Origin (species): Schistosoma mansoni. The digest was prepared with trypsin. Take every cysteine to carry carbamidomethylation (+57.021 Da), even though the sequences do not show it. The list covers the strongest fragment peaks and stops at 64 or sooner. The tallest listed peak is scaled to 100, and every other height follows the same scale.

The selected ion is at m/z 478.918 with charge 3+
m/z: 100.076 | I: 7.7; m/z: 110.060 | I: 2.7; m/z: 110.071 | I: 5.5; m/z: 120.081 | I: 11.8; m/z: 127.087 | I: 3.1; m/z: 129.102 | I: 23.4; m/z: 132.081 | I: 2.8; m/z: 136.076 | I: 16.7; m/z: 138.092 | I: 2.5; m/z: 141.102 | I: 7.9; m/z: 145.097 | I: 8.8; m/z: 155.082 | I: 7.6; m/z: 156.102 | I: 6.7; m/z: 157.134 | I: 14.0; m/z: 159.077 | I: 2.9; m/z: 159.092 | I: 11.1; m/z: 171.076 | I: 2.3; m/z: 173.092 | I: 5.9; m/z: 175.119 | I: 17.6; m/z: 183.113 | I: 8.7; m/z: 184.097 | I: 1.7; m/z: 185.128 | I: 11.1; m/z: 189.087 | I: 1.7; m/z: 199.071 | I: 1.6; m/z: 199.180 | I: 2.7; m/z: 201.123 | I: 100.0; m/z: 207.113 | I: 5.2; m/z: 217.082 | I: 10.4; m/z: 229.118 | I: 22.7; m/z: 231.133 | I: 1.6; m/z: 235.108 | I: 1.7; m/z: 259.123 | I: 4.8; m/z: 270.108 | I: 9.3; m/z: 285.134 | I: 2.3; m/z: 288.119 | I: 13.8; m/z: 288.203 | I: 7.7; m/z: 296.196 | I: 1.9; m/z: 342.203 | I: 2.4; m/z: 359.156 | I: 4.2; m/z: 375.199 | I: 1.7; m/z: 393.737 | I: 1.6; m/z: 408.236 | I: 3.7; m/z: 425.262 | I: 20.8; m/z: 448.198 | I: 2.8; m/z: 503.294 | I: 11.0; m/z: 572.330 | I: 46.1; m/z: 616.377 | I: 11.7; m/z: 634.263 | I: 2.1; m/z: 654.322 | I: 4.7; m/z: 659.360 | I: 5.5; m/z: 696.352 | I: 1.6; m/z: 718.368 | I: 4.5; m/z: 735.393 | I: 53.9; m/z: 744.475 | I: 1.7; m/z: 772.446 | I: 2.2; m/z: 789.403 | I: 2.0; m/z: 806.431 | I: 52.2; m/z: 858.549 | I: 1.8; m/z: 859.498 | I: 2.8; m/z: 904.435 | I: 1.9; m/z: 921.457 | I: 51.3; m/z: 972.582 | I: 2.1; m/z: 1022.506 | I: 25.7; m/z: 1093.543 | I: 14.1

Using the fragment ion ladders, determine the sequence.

The precursor ion at m/z 478.918 carries charge 3+, so its neutral mass is 1433.732 Da.

y ions: C-terminus first, starting mass water plus a proton (19.018):
y1 175.119: +156.101 = R
y2 288.203: +113.084 = L/I
y3 425.262: +137.059 = H
y4 572.330: +147.068 = F
y5 735.393: +163.063 = Y
y6 806.431: +71.038 = A
y7 921.457: +115.026 = D
y8 1022.506: +101.049 = T
y9 1093.543: +71.037 = A
What remains between the final y ion and the whole peptide (MH+)? 341.20 = a gap that this step does not resolve

From the N-terminus, the b series, with one proton (1.007) as its origin:
b2 229.118: +228.111 = a gap that fits D + L/I, or E + V, or M + P (order open)
b3 342.203: +113.085 = L/I

Sequence with mass gaps: [gap 228.111]LATDAYFHLR. L is written for L/I.

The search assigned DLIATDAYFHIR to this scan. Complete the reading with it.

- DL: calculated 228.111, observed 228.111
The peptide's calculated mass is 1433.730 Da.

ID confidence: 99%
Labelled peaks: Imm-H (110.071), Imm-F (120.081), Imm-Y (136.076), internal AT-CO (145.097), internal AT-H2O (155.082), internal IA-CO (157.134), internal AT (173.092), y1 (175.119), internal IA (185.128), internal TD-CO (189.087), internal TD-H2O (199.071), a2 (201.123), internal AY-CO (207.113), internal TD (217.082), b2 (229.118), internal AY (235.108), internal ATD-H2O (270.108), internal FH (285.134), internal ATD (288.119), y2 (288.203), b3 (342.203), internal ATDA (359.156), y3-NH3 (408.236), y3 (425.262), internal YFH (448.198), y4 (572.330), y5-NH3 (718.368), y5 (735.393), y6-NH3 (789.403), y6 (806.431), y7-NH3 (904.435), y7 (921.457), y8 (1022.506), y9 (1093.543)